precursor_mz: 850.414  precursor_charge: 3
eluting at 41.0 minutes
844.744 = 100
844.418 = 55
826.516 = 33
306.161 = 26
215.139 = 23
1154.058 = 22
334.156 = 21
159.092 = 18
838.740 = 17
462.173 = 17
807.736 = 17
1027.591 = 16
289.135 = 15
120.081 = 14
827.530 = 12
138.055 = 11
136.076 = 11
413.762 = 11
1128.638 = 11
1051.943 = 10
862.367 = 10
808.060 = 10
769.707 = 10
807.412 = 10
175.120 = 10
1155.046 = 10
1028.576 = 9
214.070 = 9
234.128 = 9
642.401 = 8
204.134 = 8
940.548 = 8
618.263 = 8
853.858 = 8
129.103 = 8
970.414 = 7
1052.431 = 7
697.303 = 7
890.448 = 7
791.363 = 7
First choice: ELGNENIDVVNWTSNPQLLVTR + a calcium ion in place of two protons (+37.947 Da) (site open) (prob. 0.40); else none of these (prob. 0.60)
Neutral mass: 2548.220 Da
Peak assignments: 175.120 = y1, 826.516 = y7, 413.762 = y7^2, 1027.591 = y9, 1128.638 = y10, 890.448 = y15^2, 1154.058 = y20^2, 769.707 = y20^3, 215.139 = a2, 844.418 = precursor-H2O^3, 844.744 = precursor-NH3^3, 159.092 = imm W

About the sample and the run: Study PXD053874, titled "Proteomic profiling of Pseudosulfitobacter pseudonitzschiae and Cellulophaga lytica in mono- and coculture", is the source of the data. The study covers Cellulophaga lytica and Pseudosulfitobacter pseudonitzschiae. Sample details: material: cells from agar colonies; medium: RMAR agar (1.2% agar). Digestion: trypsin. Spectra from Orbitrap Exploris 480, fragmentation method HCD.